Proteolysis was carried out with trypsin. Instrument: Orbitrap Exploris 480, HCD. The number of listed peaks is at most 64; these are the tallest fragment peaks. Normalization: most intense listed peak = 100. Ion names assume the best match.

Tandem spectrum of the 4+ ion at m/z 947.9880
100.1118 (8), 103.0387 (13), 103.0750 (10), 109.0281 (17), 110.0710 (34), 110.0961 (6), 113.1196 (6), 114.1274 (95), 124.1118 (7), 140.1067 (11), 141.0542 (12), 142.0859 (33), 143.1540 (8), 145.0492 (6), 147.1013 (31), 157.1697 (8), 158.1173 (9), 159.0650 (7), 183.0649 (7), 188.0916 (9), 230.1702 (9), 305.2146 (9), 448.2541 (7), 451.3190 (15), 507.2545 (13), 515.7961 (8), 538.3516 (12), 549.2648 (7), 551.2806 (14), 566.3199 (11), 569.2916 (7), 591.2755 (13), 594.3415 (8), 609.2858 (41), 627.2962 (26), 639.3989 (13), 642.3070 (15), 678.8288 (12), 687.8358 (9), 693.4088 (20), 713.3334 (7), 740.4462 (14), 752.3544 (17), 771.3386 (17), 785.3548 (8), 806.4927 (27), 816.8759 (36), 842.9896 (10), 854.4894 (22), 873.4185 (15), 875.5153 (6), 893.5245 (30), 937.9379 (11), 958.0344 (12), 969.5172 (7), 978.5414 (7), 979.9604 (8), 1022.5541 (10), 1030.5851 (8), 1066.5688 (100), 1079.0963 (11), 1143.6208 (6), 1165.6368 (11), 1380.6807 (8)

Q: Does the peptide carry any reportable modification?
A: Yes, modified as follows: a TMTpro tag on the N-terminus, phosphorylation on Y9, a TMTpro tag on K17 and a TMTpro tag on K25.

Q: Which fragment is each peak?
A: 110.0710 [Imm-H], 305.2146 [intact tag], 451.3190 [y1], 515.7961 [b7^2+], 538.3516 [y2], 566.3199 [b8^2+], 594.3415 [b3], 639.3989 [y3], 678.8288 [b9-H2O^2+], 687.8358 [b9^2+], 693.4088 [b4], 740.4462 [y4], 752.3544 [b10^2+], 806.4927 [b5], 816.8759 [b11^2+], 842.9896 [y10^2+], 854.4894 [y5], 873.4185 [b12^2+], 875.5153 [b6-H2O], 893.5245 [b6], 937.9379 [b13^2+], 958.0344 [y12^2+], 969.5172 [y6], 1022.5541 [y13^2+], 1030.5851 [b7], 1066.5688 [y7], 1079.0963 [y14^2+], 1143.6208 [y15^2+], 1165.6368 [y8]

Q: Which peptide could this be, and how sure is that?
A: (tmtpro)-TTSVISHTY(ph)EEIETESK(tmtpro)VPDNTTSK(tmtpro) [firm, 99%]

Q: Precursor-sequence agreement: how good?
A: Theory gives m/z 947.9879; the error is then +0.1 ppm.

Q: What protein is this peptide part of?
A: Inactive tyrosine-protein kinase PEAK1 (PEAK1, Q9H792), residues 657 to 681.

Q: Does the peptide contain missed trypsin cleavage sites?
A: Missed sites: 1, after K17.

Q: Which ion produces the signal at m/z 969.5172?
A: The ion y6 accounts for m/z 969.5172: the last 6 residues (DNTTSK), charge 1+.